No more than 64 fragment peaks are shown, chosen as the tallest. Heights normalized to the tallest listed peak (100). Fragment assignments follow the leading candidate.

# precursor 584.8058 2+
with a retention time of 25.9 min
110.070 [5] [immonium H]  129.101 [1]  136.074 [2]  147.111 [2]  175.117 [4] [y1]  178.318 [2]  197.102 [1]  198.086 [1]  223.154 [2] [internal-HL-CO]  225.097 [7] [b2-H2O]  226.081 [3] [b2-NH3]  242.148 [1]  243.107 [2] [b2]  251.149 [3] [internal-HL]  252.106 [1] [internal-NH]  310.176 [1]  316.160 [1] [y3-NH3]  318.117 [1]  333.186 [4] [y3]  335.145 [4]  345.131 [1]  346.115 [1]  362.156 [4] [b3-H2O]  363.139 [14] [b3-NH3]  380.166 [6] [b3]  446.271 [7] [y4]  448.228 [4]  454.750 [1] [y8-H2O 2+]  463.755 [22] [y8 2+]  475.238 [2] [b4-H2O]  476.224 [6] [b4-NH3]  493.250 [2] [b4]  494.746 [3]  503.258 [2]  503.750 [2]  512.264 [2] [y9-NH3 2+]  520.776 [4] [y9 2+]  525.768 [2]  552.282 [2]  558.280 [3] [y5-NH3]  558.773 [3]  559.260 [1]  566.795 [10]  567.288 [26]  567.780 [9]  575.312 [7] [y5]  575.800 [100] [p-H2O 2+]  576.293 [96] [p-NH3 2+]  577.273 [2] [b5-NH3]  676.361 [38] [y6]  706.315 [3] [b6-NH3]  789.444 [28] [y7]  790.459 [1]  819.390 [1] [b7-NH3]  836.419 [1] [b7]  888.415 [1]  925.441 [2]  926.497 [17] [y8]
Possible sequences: {"QNHLTELSAR": 0.99}
Modified residues: none
Formula: C48H81N17O17
Bonds covered: 8 of 9
Observed mass: 1167.597 Da

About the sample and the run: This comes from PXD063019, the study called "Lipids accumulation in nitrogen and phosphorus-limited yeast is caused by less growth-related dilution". Species in the dataset: Yarrowia lipolytica and Rhodotorula toruloides. Enzymatic digestion was performed using trypsin. The technique used to fragment the peptides was HCD.